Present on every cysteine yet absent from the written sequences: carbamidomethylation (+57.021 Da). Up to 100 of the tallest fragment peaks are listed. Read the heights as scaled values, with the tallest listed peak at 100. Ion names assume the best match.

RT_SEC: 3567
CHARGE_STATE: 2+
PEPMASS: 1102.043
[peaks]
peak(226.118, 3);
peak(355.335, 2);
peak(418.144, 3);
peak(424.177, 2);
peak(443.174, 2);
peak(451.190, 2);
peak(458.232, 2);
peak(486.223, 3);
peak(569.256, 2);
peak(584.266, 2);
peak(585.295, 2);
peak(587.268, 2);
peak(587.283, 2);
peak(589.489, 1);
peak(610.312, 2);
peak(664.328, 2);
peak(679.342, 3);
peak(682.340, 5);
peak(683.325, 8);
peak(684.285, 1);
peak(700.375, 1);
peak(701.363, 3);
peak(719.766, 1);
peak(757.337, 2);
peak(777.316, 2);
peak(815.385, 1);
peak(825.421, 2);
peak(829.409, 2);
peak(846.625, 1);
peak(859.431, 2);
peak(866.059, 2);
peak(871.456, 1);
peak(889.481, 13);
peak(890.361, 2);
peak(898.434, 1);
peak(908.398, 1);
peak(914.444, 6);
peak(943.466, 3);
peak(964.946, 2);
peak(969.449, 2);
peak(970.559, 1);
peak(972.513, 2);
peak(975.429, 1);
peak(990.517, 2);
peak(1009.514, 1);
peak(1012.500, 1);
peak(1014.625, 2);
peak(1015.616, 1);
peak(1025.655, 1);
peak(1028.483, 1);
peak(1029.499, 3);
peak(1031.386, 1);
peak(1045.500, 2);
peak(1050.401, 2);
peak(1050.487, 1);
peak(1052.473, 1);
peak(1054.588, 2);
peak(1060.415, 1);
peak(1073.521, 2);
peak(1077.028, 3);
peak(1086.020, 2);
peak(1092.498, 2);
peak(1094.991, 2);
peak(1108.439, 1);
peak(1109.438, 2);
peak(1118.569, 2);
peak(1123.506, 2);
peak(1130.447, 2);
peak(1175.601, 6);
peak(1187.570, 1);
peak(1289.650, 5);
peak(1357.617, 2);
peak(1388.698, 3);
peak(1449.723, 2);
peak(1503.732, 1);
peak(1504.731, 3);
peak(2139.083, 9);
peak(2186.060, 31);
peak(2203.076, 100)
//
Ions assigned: p 2203.076, y8 889.481, b7-NH3 683.325, b9 914.444, y11 1175.601, y12 1289.650, b7-H2O 682.340, y6 679.342, y13 1388.698, b5 486.223, b6 587.283, y20++ 1073.521, y9 990.517, y9-H2O 972.513, y10 1118.569, b6-H2O 569.256, y16++ 859.431, a5 458.232, y19++ 1009.514, y14 1503.732, b8 815.385, y8-H2O 871.456, b7 700.375, b10 1028.483
Putative peptide: GQSVNTIDVNGQTPLM(+15.99)LSANK, 99%
Modified residues: oxidation on M16
Formula: C91H155N27O34S
Explained intensity: 56%
Backbone bonds with an ion: 12 of 20
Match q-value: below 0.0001
Neutral mass: 2202.071 Da
Residues the ladder does not order: S3-N5, P14-L15, M16-K21

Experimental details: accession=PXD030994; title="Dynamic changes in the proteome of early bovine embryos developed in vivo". The sample under study is from Bos taurus. Recorded for this sample: strain: Holstein (donor dams); material: pooled embryos; setting: developed in vivo; time: 8-12 cell stage. The proteins were cleaved with trypsin. The mass spectrometer was timsTOF Pro.